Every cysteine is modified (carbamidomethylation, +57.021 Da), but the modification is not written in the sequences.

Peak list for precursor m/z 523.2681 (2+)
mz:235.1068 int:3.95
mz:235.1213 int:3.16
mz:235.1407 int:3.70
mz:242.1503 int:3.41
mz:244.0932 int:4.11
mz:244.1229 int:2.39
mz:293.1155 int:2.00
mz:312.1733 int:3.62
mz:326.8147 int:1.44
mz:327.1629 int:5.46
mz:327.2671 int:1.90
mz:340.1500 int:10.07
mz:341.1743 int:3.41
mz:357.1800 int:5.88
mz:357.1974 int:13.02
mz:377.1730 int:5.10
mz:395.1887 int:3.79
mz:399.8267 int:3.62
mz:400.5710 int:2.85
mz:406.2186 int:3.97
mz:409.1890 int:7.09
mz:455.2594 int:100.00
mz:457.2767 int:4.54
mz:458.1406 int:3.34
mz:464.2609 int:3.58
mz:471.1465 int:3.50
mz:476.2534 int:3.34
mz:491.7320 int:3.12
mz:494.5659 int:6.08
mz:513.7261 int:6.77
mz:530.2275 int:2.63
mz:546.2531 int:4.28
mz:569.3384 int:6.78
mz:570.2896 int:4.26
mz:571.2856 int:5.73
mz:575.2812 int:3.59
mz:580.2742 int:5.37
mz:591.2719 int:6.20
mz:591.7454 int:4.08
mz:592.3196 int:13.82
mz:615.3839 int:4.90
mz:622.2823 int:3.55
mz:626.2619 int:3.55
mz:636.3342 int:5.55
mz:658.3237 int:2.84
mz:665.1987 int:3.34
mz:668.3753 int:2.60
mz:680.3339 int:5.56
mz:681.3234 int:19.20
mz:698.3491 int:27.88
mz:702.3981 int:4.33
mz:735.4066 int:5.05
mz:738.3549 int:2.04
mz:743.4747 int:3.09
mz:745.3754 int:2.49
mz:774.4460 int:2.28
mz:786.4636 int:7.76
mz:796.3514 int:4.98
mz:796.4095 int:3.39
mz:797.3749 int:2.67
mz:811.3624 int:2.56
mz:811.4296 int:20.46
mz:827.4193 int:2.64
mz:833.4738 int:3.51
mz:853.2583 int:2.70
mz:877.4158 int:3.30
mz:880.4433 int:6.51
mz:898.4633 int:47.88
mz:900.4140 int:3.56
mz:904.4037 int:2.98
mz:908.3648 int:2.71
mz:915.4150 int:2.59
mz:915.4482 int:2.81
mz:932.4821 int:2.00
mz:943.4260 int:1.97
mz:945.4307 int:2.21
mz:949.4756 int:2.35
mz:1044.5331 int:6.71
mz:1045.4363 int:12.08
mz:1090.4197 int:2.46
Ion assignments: 455.2594 = y(4), 570.2896 = y(5) +D, 698.3491 = y(6) +Q, 811.4296 = y(7) +L, 406.2186 = y(7) 2+, 898.4633 = y(8) +S, 235.1068 = b(2) +FS, 476.2534 = b(4) +LQ, 591.2719 = b(5) +D, 680.3339 = y(6)-H2O, 681.3234 = y(6)-NH3, 880.4433 = y(8)-H2O, 242.1503 = internal LQ, 244.0932 = internal QD
Candidate sequences:
#1 FSLQDPPNK (0.99)
Modified residues: none
Chemical formula: C47H72N12O15
Share of listed intensity explained: 48%
Protein: UDP-glucose 6-dehydrogenase (UGDH, O60701)
Location: 482-490
Organism: Homo sapiens
Residues the ladder does not order: P6-K9

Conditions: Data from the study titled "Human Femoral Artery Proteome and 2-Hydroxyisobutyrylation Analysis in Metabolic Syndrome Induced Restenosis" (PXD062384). Source organism: Homo sapiens. The enzyme used for digestion was trypsin. The measurements were made on timsTOF Pro. Where isotope peaks gave a fragment's charge, it was converted to its singly charged m/z.